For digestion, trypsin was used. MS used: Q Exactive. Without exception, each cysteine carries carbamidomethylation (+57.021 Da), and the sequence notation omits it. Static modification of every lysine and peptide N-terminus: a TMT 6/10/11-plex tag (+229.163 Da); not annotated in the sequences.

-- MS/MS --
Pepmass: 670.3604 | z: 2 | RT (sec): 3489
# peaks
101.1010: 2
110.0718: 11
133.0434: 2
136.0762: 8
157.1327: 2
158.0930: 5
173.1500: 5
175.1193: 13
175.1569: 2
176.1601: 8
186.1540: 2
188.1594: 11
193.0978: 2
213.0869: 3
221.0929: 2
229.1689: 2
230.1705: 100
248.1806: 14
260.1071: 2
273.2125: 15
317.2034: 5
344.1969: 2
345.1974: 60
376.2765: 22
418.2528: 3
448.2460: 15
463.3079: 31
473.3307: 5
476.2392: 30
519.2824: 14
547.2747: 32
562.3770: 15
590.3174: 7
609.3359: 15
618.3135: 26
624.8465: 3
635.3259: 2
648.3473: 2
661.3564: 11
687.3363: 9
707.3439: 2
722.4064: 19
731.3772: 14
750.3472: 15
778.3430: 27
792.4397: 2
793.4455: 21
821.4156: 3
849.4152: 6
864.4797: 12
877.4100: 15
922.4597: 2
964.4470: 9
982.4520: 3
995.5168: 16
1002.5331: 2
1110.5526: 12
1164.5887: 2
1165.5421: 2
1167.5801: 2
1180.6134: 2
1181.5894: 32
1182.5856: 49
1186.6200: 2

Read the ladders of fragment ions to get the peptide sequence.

Taking the precursor at m/z 670.3604 with its charge of 2+, we get a neutral mass of 1338.706 Da.

y ions in order from the C-terminus, measured from water plus a proton (19.018):
y1 376.2765: +357.2587 = K(+229.16)
y2 463.3079: +87.0314 = S
y3 562.3770: +99.0691 = V
y4 722.4064: +160.0294 = C(+57.02)
y5 793.4455: +71.0391 = A
y6 864.4797: +71.0342 = A
y7 995.5168: +131.0371 = M
Remaining mass between the last y ion and MH+: 344.20 = D with the terminal +229.16

The b-ion series, read from the N-terminus, with a start of 1.007 (one proton):
b1 345.1974: +344.1901 = D with the terminal +229.16
b2 476.2392: +131.0418 = M
b3 547.2747: +71.0355 = A
b4 618.3135: +71.0388 = A
b5 778.3430: +160.0295 = C(+57.02)
b6 877.4100: +99.0670 = V
b7 964.4470: +87.0370 = S
What remains between the final b ion and the whole peptide (MH+, less water)? 357.26 = K(+229.16)

Peptide: DMAACVSK | calculated mass: 1338.704 Da.

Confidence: very strong
Identified fragments: 376.28 = y1, 463.31 = y2, 562.38 = y3, 722.41 = y4, 793.45 = y5, 864.48 = y6, 995.52 = y7, 345.20 = b1, 476.24 = b2, 547.27 = b3, 618.31 = b4, 778.34 = b5, 877.41 = b6, 964.45 = b7, 317.20 = a1, 448.25 = a2, 519.28 = a3, 590.32 = a4, 750.35 = a5, 849.42 = a6, 661.36 = precursor-18(2+), 260.11 = internal CV, 133.04 = C(cam) immonium, 230.17 = whole tag